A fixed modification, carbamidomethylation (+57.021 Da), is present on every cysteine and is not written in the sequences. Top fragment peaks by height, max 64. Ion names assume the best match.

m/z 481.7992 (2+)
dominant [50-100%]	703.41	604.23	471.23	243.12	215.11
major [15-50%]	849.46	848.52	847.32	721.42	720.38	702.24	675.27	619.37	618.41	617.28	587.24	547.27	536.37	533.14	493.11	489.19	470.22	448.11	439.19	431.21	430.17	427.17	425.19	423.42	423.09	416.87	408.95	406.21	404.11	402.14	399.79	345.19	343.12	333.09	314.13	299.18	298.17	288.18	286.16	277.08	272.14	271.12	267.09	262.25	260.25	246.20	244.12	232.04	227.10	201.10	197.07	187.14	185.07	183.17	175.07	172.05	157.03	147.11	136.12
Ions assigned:
* 147.11 = y1
* 260.25 = y2
* 423.42 = y3
* 536.37 = y4
* 720.38 = y6
* 849.46 = y7
* 243.12 = b2
* 314.13 = b3
* 427.17 = b4
* 703.41 = b6
* 406.21 = y3-NH3
* 215.11 = a2
* 286.16 = a3
* 136.12 = imm. Y
Match: IEAILYLK (near certain, 99%)
Mass error: -1.0 ppm
Bond coverage: 7 of 7
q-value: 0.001
From protein: Condensin subunit ScpB (Tery_1880, Q114D8)
Residues: 8-15
Organism: Trichodesmium erythraeum
Precursor neutral mass: 961.584 Da
Order not shown by the fragments: none

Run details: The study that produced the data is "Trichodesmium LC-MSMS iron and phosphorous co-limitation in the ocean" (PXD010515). Organism(s): Trichodesmium erythraeum IMS101. The sample: strain: IMS101. Protein digestion was performed with trypsin. Acquisition instrument: Orbitrap Fusion. Fragment masses are of low resolution, good to about 0.5 m/z.